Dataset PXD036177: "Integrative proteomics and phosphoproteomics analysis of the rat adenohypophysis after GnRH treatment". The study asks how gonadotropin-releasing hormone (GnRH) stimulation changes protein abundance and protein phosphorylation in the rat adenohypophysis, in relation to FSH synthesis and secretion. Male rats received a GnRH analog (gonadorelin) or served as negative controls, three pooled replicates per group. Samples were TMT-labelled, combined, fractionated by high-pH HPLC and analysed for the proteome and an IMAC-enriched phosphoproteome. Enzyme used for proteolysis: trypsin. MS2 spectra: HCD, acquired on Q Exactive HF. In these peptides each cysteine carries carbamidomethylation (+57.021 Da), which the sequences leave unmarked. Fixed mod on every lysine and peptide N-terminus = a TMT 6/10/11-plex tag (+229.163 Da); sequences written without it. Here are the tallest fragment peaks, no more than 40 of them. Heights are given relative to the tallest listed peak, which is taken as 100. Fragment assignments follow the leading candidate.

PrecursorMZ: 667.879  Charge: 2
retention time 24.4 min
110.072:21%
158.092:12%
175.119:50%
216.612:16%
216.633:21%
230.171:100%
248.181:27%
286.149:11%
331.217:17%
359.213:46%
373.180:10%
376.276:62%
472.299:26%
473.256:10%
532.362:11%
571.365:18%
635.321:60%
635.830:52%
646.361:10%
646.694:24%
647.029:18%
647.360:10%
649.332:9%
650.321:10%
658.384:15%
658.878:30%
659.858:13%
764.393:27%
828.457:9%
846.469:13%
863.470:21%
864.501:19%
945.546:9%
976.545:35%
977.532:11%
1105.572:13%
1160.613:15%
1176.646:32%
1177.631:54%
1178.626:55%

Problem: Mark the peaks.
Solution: 175.12 [y1]; 764.39 [y8]; 863.47 [y9]; 976.55 [y10]; 359.21 [b1]; 472.30 [b2]; 571.37 [b3]; 846.47 [b6]; 945.55 [b7]; 158.09 [y1-NH3]; 286.15 [y3-NH3]; 373.18 [y4-NH3]; 828.46 [b6-H2O]; 331.22 [a1]; 658.88 [prec-H2O(2+)]; 230.17 [intact tag]

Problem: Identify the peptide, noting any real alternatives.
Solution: ELVSSTVSGAR (prob. 0.99)

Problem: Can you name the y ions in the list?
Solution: y1, y8, y9 and y10.

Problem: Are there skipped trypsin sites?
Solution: No.